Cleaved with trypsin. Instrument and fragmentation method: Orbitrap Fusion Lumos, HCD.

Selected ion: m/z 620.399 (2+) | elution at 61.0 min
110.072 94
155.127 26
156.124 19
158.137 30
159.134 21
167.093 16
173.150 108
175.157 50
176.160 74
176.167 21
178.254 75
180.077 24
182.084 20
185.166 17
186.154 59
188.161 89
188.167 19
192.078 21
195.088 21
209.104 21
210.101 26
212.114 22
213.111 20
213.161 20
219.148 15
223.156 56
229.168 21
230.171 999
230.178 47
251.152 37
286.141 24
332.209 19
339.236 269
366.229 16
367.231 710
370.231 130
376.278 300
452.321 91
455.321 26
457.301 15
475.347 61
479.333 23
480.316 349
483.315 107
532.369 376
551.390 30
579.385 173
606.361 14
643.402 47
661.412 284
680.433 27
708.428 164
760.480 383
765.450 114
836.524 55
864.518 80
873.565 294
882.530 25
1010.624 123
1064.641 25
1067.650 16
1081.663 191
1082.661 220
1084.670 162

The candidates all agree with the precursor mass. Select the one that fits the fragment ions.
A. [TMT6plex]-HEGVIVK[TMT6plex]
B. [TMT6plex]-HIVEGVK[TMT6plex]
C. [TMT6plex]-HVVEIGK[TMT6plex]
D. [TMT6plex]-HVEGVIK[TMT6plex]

The answer is [TMT6plex]-HIVEGVK[TMT6plex], option B. Matched b and y ions per candidate: 6 for A, 12 for B, 4 for C and 4 for D.

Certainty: 99%
Assigned peaks: imm H = 110.072 | int. IV-CO = 185.166 | int. IV = 213.161 | intact tag = 230.171 | int. VEG = 286.141 | a1 = 339.236 | b1 = 367.231 | y1 = 376.278 | a2 = 452.321 | y2 = 475.347 | b2 = 480.316 | y3 = 532.369 | a3 = 551.390 | b3 = 579.385 | y4-H2O = 643.402 | y4 = 661.412 | a4 = 680.433 | b4 = 708.428 | y5 = 760.480 | b5 = 765.450 | a6 = 836.524 | b6 = 864.518 | y6 = 873.565